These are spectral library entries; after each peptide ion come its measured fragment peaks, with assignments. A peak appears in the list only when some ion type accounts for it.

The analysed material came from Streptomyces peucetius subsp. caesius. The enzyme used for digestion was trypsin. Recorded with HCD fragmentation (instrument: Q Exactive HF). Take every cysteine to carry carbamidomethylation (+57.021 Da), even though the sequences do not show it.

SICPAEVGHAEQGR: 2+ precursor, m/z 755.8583
112.087 : 4% = imm R-NH3
133.043 : 81% = imm C(cam)
141.103 : 8% = int PA-CO
158.093 : 4% = y1-NH3
169.098 : 12% = int PA
173.129 : 43% = a2
175.119 : 15% = y1
201.123 : 21% = b2
232.141 : 4% = y2
274.124 : 5% = int IC
298.141 : 15% = int PAE
329.128 : 15% = int CPA
360.200 : 13% = y3
361.154 : 22% = b3
397.208 : 8% = int PAEV
458.172 : 12% = int CPAE
482.736 : 8% = y9-H2O²⁺
489.247 : 5% = y4
527.260 : 5% = y10²⁺
529.245 : 4% = b5
560.281 : 14% = y5
566.773 : 5% = y11-H2O²⁺
575.783 : 41% = y11²⁺
640.294 : 5% = b12²⁺
646.794 : 15% = y12-H2O²⁺
647.291 : 19% = y12-NH3²⁺
655.801 : 37% = y12²⁺
697.341 : 21% = y6
853.425 : 39% = y8
982.475 : 19% = y9
1053.501 : 13% = y10
1133.551 : 6% = y11-NH3
1150.561 : 100% = y11
1310.583 : 16% = y12
Assignment confidence: 0.99

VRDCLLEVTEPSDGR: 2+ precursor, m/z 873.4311
158.092 : 5% = y1-NH3
175.119 : 20% = y1
215.114 : 4% = y2-NH3
232.141 : 100% = y2
239.150 : 10% = b2-NH3
256.176 : 5% = b2
300.118 : 2% = int PSD
371.203 : 13% = b3
514.225 : 10% = y5-NH3
531.251 : 39% = y5
660.296 : 2% = y6
757.408 : 3% = b6
761.339 : 7% = y7
815.380 : 2% = y14-NH3²⁺
860.412 : 10% = y8
864.425 : 10% = prec-H2O²⁺
869.417 : 2% = b7-NH3
886.445 : 11% = b7
985.510 : 4% = b8
989.451 : 5% = y9
1086.550 : 3% = b9
1102.541 : 6% = y10
1187.610 : 9% = a10
1215.607 : 28% = b10
1375.665 : 7% = y12
1490.675 : 7% = y13
1514.719 : 39% = b13
Assignment confidence: 0.98